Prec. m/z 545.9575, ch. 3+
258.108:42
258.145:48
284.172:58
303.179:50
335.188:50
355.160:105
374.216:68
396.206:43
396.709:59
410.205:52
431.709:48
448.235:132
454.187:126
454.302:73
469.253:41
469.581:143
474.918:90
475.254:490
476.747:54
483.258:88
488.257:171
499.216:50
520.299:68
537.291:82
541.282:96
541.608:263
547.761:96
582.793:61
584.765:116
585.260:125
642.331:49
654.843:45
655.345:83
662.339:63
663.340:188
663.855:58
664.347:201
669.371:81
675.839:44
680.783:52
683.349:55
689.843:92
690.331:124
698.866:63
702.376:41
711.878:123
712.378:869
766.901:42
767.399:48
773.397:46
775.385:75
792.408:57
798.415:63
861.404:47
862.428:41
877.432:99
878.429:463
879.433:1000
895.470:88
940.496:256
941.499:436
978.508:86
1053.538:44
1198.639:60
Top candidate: NVPQEKPAANVNAGAR [probable]
Elemental formula: C68H114N24O23 | Precursor error: +1.1 ppm | Share of listed intensity explained: 10% | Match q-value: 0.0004 | Source protein: Serine/threonine-protein kinase pkn6 (pkn6, P54738) | Position in protein: 535-550 | Measured neutral mass: 1634.851 Da | Stretches of unproven order: N1-V2, P3-K6, P7-V11, G14-R16
Labelled peaks: y3 (303.179); y4 (374.216); y14^3 (474.918); y5 (488.257); y13-NH3^2 (654.843); y14^2 (711.878); y10 (940.496)
Looks chimeric with: LKTIQTGPEGQTVHK [z=3] - y2 (284.172); y6 (669.371); y7 (798.415); y8 (895.470); y10 (1053.538)

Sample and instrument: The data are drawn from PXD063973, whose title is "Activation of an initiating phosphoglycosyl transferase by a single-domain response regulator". The sample is from Myxococcus xanthus DK 1622. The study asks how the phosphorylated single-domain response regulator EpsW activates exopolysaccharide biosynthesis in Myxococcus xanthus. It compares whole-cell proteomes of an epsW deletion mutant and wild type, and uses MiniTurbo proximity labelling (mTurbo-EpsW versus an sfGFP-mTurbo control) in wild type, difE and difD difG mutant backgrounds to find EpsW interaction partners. The sample: strain: DK1622 background; material: cells. Cleaved with trypsin. Which instrument and fragmentation? Orbitrap Exploris 480 and HCD.